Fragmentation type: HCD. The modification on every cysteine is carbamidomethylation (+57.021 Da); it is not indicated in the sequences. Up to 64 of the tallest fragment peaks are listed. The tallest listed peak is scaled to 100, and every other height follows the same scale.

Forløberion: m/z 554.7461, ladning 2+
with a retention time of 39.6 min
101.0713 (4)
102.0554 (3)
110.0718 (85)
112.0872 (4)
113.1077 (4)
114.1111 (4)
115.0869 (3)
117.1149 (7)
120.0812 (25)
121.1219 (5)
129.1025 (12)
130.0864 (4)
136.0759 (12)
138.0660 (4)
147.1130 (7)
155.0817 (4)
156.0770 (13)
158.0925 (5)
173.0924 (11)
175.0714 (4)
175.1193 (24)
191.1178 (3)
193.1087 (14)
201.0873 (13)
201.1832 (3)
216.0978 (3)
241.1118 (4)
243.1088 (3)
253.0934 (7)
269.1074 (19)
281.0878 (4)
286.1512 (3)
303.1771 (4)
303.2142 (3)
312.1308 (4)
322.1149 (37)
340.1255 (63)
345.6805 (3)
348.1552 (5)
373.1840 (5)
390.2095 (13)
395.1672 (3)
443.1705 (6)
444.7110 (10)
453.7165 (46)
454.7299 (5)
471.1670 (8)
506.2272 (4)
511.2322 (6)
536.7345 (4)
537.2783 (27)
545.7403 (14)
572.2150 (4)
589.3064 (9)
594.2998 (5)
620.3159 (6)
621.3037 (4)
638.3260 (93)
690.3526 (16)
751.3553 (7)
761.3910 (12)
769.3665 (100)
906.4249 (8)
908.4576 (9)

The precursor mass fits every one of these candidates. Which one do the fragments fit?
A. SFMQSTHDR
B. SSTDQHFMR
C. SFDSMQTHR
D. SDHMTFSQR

D = SDHMTFSQR. Matched b and y ions stand at 2 for A, 3 for B, 2 for C and 12 for D.

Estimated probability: 0.99
Fragment ions:
mz,ion
175.1193,y1
303.1771,y2
390.2095,y3
537.2783,y4
638.3260,y5
769.3665,y6
906.4249,y7
453.7165,y7^2
511.2322,y8^2
340.1255,b3
471.1670,b4
572.2150,b5
158.0925,y1-NH3
286.1512,y2-NH3
373.1840,y3-NH3
620.3159,y5-H2O
621.3037,y5-NH3
751.3553,y6-H2O
444.7110,y7-H2O^2
322.1149,b3-H2O
175.0714,a2
312.1308,a3
443.1705,a4
545.7403,parent-H2O^2
216.0978,internal SQ
241.1118,internal HM-CO
253.0934,internal DH
269.1074,internal HM
101.0713,imm. Q
110.0718,imm. H
112.0872,imm. R-NH3
120.0812,imm. F